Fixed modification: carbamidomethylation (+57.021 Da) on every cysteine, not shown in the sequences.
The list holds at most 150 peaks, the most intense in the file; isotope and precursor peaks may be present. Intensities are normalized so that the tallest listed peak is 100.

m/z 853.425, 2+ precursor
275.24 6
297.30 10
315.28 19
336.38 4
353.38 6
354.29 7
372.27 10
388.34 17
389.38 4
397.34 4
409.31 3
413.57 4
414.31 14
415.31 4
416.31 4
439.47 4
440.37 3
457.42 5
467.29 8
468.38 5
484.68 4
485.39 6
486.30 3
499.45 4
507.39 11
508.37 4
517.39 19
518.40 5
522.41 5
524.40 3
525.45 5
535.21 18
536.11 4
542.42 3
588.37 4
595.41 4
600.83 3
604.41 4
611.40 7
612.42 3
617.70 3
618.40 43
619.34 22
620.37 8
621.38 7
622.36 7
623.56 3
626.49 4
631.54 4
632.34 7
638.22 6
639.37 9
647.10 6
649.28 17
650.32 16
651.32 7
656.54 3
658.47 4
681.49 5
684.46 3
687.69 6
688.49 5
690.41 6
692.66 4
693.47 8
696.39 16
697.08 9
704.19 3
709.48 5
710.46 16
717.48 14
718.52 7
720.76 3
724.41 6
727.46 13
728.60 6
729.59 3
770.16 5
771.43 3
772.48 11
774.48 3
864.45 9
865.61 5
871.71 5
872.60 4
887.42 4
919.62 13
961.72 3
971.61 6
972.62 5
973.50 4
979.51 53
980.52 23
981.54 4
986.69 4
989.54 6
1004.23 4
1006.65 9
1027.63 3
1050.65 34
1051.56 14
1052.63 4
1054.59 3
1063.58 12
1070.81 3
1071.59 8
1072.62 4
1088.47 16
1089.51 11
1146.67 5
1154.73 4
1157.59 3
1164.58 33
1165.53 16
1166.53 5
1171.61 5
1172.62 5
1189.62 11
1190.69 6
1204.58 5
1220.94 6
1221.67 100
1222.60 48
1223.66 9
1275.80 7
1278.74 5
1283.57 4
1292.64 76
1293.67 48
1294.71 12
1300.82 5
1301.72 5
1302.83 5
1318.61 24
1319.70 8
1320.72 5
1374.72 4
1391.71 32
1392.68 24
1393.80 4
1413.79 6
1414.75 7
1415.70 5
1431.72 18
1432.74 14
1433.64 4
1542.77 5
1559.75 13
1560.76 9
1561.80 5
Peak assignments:
- 1221.67: y11
- 1292.64: y12
- 979.51: y8
- 1293.67: y12 M+1
- 1222.60: y11 M+1
- 618.40: y5
- 1050.65: y9
- 1164.58: y10
- 1391.71: y13
- 1392.68: y13 M+1
- 1318.61: b13
- 980.52: y8 M+1
- 619.34: y5 M+1
- 517.39: y4
- 315.28: b3
- 1431.72: b14
- 388.34: y3
- 696.39: y13++
- 1088.47: b11
- 1165.53: y10 M+1
- 710.46: b8-NH3
- 414.31: b4
- 1432.74: b14 M+1
- 717.48: y6
- 1051.56: y9 M+1
- 727.46: b8
- 1559.75: b15
- 1189.62: b12
- 1089.51: b11 M+1
- 297.30: b3-H2O
- 864.45: y7
- 1560.76: b15 M+1
- 639.37: b7-NH3
- 1071.59: b11-NH3
- 1319.70: b13 M+1
- 467.29: b5-H2O
- 718.52: y6 M+1
- 1414.75: b14-NH3
- 1413.79: b14-H2O
- 989.54: b10
- 275.24: y2
- 485.39: b5
- 728.60: b8 M+1
- 1190.69: b12 M+1
- 518.40: y4 M+1
- 865.61: y7 M+1
- 1146.67: y10-H2O
- 1204.58: y11-NH3
- 1415.70: b14-NH3 M+1
- 1542.77: b15-NH3
- 709.48: b8-H2O
- 457.42: a5
- 1172.62: b12-NH3
- 1171.61: b12-H2O
- 1374.72: y13-NH3
- 397.34: b4-NH3
- 415.31: b4 M+1
- 1072.62: b11-NH3 M+1
- 389.38: y3 M+1
- 542.42: b6
- 524.40: b6-H2O
Match: NSIVAGNADM[Oxidation]VTEIQK - firm
Modifications: oxidation on M10
Formula: C70H120N20O27S
Calculated monoisotopic mass: 1704.8353 Da
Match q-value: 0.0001
From protein: Inositol-1-monophosphatase (suhB, Q6MI40)
Position in protein: 257-272
Residues whose order the peaks leave open: N1-I3

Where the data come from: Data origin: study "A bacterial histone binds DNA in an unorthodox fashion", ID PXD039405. Sample conditions: organism: Bdellovibrio bacteriovorus; material: cells; extract: sucrose gradient top fraction (soluble cytosolic proteins); method: LTQ Orbitrap Velos, CID, 120 min stepped gradient. Proteolysis was carried out with trypsin. The technique used to fragment the peptides was CID. Expect fragment mass errors of up to 0.5 m/z.